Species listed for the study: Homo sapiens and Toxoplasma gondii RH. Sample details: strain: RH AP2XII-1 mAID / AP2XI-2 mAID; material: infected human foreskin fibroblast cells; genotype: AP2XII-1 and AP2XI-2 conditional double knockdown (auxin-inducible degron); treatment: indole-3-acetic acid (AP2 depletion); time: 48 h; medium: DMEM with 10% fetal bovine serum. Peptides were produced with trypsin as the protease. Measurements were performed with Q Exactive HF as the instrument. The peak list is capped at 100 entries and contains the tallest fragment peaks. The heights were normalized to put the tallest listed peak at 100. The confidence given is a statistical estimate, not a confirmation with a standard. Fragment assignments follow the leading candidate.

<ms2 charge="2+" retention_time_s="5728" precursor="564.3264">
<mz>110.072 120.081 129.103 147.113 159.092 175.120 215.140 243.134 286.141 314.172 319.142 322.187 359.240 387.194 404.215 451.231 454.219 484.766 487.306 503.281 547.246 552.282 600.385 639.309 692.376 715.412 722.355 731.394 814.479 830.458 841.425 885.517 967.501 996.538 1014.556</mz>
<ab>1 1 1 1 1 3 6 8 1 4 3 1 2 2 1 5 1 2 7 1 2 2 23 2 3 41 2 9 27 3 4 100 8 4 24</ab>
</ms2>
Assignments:
175.120  y1
359.240  y3
600.385  y5
715.412  y6
814.479  y7
885.517  y8
1014.556  y9
243.134  b2
314.172  b3
215.140  a2
286.141  int AVD
Hits:
  LEAVDIQAIR (prob. 99%)
Chemical formula: C49H86N14O16; Theoretical neutral mass: 1126.6346 Da; Error: +3.2 ppm; Matched intensity: 78%; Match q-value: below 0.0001; Protein: Methionine aminopeptidase 2 (BN1205_106770, V4Z0S4)